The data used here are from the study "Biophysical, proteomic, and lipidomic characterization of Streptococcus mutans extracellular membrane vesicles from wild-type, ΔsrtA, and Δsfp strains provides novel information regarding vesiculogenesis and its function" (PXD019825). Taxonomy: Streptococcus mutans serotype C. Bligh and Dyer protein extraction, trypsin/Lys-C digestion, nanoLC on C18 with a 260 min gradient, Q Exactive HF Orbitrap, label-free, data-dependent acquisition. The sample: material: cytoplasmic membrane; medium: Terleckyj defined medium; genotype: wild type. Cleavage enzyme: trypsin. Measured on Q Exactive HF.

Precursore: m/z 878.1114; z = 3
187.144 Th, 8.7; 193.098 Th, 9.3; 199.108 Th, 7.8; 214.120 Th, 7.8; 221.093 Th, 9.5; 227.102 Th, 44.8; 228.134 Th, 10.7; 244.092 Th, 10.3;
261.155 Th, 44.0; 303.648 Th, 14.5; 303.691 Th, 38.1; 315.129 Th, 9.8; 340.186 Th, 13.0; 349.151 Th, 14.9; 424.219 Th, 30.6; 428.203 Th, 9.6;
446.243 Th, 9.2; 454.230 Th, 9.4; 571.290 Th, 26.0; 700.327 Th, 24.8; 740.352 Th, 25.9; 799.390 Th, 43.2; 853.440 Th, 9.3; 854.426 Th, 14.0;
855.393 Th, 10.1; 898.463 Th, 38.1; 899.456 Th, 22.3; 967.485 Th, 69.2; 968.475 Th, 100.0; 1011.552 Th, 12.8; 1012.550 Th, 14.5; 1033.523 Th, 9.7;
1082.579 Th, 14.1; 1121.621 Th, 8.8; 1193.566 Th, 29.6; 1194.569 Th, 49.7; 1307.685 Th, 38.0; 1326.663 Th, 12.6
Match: LPERDEINPEIN[Deamidated]EALVVEFYNK
How sure: medium, 75%
Other candidates: LPERDEIN[Deamidated]PEINEALVVEFYNK (very low, 10%)
The doubt is over which residue is modified.
Observed mass: 2631.312 Da
Ions assigned (first sequence): 199.11 is int. PE-CO, 227.10 is int. PE, 228.13 is int. IN, 261.16 is y2, 340.19 is b3, 424.22 is y3, 454.23 is int. EINP, 571.29 is y4, 700.33 is y5, 740.35 is b6, 799.39 is y6, 853.44 is b7, 898.46 is y7, 967.49 is b8, 1011.55 is y8, 1012.55 is y8 M+1, 1082.58 is y9, 1193.57 is b10, 1326.66 is y11